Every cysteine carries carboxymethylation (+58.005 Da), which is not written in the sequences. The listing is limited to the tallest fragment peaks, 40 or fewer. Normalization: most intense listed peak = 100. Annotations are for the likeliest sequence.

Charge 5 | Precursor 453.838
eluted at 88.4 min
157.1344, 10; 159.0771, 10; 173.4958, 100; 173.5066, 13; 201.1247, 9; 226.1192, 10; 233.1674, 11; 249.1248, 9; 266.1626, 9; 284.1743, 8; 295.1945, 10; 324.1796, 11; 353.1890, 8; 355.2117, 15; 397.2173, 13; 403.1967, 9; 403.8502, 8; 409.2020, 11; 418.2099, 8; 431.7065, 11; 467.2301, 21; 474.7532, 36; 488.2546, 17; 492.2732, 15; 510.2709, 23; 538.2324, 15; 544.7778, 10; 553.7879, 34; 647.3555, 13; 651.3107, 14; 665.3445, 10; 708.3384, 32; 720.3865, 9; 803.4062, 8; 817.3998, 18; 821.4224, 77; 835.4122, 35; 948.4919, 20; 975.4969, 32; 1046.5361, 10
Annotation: y2 = 284.1743; y3 = 355.2117; y4 = 492.2732; y6 = 720.3865; y7 = 835.4122; y7++ = 418.2099; y8 = 948.4919; y8++ = 474.7532; y9++ = 510.2709; y10++ = 553.7879; b7 = 708.3384; b8 = 821.4224; b10 = 975.4969; b10++ = 488.2546; b11 = 1046.5361; y2-H2O = 266.1626; y7-H2O = 817.3998; y7-H2O++ = 409.2020; y10-H2O++ = 544.7778; b8-H2O = 803.4062; int SA = 159.0771; int LS = 201.1247; int PGA = 226.1192
Suggested sequence: AVGHLDDLPGALSALS(fo)DLHAHK
How sure: highly likely
Modified residues: formylation on S16
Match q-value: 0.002
Observed mass: 2264.154 Da
Residues whose order the peaks leave open: A1-D7, P9-G10, D17-L18, H21-K22

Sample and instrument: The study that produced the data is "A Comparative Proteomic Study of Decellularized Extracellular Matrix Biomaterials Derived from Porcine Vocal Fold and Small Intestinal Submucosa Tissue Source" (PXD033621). This sample is of Sus scrofa origin. Experimental condition: material: vocal fold; treatment: native (not decellularized). Cleaved with trypsin. Mass spectrometer: Orbitrap Fusion.